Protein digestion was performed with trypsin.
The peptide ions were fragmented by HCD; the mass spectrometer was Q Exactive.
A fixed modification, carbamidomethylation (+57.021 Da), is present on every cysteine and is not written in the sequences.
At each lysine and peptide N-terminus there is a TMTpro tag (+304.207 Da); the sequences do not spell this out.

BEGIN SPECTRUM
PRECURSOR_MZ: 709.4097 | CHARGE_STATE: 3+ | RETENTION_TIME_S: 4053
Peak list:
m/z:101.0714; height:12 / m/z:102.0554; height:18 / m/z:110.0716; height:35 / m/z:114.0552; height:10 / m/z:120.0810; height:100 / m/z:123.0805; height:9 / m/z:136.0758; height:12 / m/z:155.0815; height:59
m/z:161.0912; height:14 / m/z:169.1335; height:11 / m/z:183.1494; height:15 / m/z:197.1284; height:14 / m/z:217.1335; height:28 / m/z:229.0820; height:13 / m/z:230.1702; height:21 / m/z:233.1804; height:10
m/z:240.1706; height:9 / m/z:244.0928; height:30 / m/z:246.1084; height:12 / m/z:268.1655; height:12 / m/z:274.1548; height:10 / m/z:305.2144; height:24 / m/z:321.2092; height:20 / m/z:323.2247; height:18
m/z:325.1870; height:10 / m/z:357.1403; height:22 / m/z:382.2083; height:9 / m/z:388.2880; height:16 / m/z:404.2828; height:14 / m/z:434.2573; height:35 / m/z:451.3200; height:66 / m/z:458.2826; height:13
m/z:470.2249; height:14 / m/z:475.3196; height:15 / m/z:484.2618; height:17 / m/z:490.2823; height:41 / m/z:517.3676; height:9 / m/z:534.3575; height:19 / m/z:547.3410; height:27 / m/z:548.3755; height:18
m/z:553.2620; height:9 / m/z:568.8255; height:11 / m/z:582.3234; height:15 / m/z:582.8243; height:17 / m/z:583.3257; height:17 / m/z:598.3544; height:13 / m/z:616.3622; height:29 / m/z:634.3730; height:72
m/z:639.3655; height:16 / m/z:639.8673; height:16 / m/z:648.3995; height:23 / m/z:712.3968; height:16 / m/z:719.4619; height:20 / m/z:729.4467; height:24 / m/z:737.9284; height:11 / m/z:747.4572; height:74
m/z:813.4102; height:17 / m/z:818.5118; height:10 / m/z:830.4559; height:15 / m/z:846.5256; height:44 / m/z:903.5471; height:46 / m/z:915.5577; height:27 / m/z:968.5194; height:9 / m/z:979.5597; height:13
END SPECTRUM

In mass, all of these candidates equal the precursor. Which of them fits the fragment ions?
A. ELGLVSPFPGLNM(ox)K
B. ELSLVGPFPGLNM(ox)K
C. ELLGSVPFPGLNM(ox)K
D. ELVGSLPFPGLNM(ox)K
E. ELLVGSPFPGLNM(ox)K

(B)
The counts of b and y ions that match are 8 for A, 11 for B, 8 for C, 8 for D and 8 for E.

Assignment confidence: 99%
Fragment assignments: y1 (451.32); y2 (598.35); y3 (712.40); y6 (979.56); y6(2+) (490.28); b1 (434.26); b2 (547.34); b3 (634.37); b4 (747.46); b5 (846.53); b6 (903.55); y2-CH4SO (534.36); y3-CH4SO (648.40); y6-CH4SO (915.56); y6-CH4SO(2+) (458.28); b3-H2O (616.36); b4-H2O (729.45); a4 (719.46); internal-GP (155.08); internal-PGL (268.17); internal-PGLN (382.21); imm E (102.06); imm F (120.08); cleaved tag (305.21)